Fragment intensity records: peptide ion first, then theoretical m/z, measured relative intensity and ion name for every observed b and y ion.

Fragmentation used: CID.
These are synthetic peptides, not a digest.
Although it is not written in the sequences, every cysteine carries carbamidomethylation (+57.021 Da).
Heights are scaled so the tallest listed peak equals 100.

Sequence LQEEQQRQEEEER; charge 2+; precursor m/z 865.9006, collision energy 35
304.162	54	y2
371.193	4	b3
433.204	29	y3
488.228	2	y7^2+
500.235	4	b4
552.257	6	y8^2+
562.247	45	y4
616.287	40	y9^2+
628.294	4	b5
649.802	1	b10^2+
680.808	67	y10^2+
691.289	17	y5
745.329	19	y11^2+
756.352	9	b6
778.845	6	b12^2+
809.359	7	y12^2+
819.348	29	y6
912.453	29	b7
975.449	5	y7
1040.512	13	b8
1169.555	75	b9
1298.597	53	b10
1427.640	100	b11
1489.651	1	y11
1556.682	61	b12

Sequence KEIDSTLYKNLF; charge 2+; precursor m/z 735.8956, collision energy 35
258.145	4	b2
279.170	6	y2
371.229	8	b3
393.213	3	y3
399.231	2	y6^2+
486.256	33	b4
521.308	19	y4
539.793	5	b9^2+
573.288	5	b5
596.814	29	b10^2+
607.327	1	y10^2+
653.356	100	b11^2+
671.848	3	y11^2+
674.336	12	b6
684.372	23	y5
787.420	26	b7
797.456	8	y6
898.503	6	y7
950.483	41	b8
985.535	31	y8
1078.578	26	b9
1100.562	9	y9
1192.621	4	b10
1213.646	12	y10
1305.705	2	b11
1342.689	10	y11

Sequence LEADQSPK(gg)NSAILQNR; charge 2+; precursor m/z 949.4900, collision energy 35
289.162	6	y2
314.171	2	b3
417.220	20	y3
429.198	5	b4
458.254	1	y8^2+
530.305	64	y4
557.257	7	b5
592.781	1	b10^2+
628.299	24	b11^2+
643.389	20	y5
644.289	19	b6
671.365	6	y11^2+
714.426	14	y6
735.395	38	y12^2+
741.341	4	b7
792.908	12	y13^2+
801.458	24	y7
828.427	27	y14^2+
862.434	3	b15^2+
892.948	11	y15^2+
915.501	37	y8
983.479	7	b8
1097.522	8	b9
1157.639	4	y9
1184.554	4	b10
1254.691	100	y10
1255.591	43	b11
1341.723	36	y11
1368.675	29	b12
1469.782	2	y12
1481.759	14	b13
1609.818	8	b14
1723.861	2	b15